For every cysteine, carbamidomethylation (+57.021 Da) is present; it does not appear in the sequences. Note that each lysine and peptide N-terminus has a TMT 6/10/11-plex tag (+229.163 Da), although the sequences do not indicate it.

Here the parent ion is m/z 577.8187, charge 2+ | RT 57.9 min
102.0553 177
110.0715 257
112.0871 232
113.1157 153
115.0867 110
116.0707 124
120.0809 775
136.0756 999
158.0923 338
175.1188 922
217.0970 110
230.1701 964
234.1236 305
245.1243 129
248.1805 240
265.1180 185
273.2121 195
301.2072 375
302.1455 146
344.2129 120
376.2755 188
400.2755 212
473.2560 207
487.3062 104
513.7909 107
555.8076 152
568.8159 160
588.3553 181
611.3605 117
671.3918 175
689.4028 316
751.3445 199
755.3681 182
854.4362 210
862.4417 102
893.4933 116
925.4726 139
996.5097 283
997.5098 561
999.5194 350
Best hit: AVSTTFGSR
P(correct): 99%
Mods: only the fixed ones; Elemental formula: C47[13C]4H84N13[15N]O16; Calculated mass: 1153.6294 Da; Precursor mass error: -5.7 ppm; Matched intensity: 53%; Backbone bonds with an ion: 7 of 8
Fragment matches: 230.1701 -> intact tag, 175.1188 -> y1, 120.0809 -> imm. F, 301.2072 -> b1, 158.0923 -> y1-NH3, 689.4028 -> b5, 112.0871 -> imm. R-NH3, 400.2755 -> b2, 854.4362 -> y8, 273.2121 -> a1, 755.3681 -> y7, 588.3553 -> b4, 671.3918 -> b5-H2O, 568.8159 -> parent-H2O++, 302.1455 -> y3-NH3, 245.1243 -> y2-NH3, 893.4933 -> b7, 487.3062 -> b3

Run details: Organism of origin: Mus musculus. The sample: material: primary lung fibroblasts; tmt channels: control, hypoosmotic, hyperosmotic, low temperature, high temperature (duplicates) mixed in one run. Proteolysis was carried out with trypsin. Run on Q Exactive, fragmented with HCD.